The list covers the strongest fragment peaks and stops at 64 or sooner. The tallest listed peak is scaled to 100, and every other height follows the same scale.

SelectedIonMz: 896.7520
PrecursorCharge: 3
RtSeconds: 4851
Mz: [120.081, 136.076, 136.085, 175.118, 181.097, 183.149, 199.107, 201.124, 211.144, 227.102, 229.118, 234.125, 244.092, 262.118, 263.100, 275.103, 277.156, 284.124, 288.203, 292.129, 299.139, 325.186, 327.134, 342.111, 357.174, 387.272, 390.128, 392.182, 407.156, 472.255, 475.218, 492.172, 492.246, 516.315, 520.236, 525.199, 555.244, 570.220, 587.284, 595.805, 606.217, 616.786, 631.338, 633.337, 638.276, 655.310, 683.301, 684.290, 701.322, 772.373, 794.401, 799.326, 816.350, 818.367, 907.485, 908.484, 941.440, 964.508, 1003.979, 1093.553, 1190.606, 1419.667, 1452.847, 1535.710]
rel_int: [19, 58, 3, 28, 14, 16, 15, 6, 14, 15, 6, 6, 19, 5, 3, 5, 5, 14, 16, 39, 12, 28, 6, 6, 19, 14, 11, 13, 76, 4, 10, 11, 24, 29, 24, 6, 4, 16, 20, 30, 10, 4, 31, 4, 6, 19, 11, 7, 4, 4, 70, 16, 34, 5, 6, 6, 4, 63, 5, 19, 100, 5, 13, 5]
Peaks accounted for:
- 175.118: y1 +R
- 288.203: y2 +L
- 387.272: y3 +V
- 516.315: y4 +E
- 631.338: y5 +D
- 794.401: y6 +Y
- 907.485: y7 +L
- 964.508: y8 +G
- 1093.553: y9 +E
- 1190.606: y10 +P
- 595.805: y10++
- 1419.667: y12 +ND
- 292.129: b2 +YQ
- 407.156: b3 +D
- 520.236: b4 +I
- 683.301: b5 +Y
- 587.284: y10-NH3++
- 275.103: b2-NH3
- 390.128: b3-NH3
- 492.246: a4
- 655.310: a5
- 183.149: int. PL-CO
- 199.107: int. PE-CO
- 201.124: int. DI-CO
- 211.144: int. PL
- 227.102: int. PE
- 229.118: int. DI
- 234.125: int. NF-CO
- 244.092: int. QD
- 262.118: int. NF
- 263.100: int. FD
- 277.156: int. IY
- 284.124: int. PEG
- 325.186: int. PLN
- 327.134: int. NDP
- 357.174: int. QDI
- 392.182: int. DIY
- 472.255: int. PLNF
- 492.172: int. FDND
- 701.322: int. PLNFDN
- 120.081: immonium F
- 136.076: immonium Y
- 908.484: y7 iso1
Candidate: YQDIYPLNFDNDPEGLYDEVLR
Reliability: 0.99
Mods: none | Elemental formula: C122H174N28O41 | Calculated mass: 2687.2391 Da | Matched intensity: 83% | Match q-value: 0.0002 | Taxon: Mycobacterium tuberculosis | Measured neutral mass: 2687.234 Da | Residues the ladder does not order: Y1-Q2, P6-D10, N11-D12

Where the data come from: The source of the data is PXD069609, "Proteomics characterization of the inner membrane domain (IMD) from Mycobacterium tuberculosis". The sample under study is from Mycobacterium tuberculosis TBR27. The sample: material: inner membrane domain fraction; medium: Middlebrook 7H9 with OADC. Enzyme: trypsin. MS used: Q Exactive.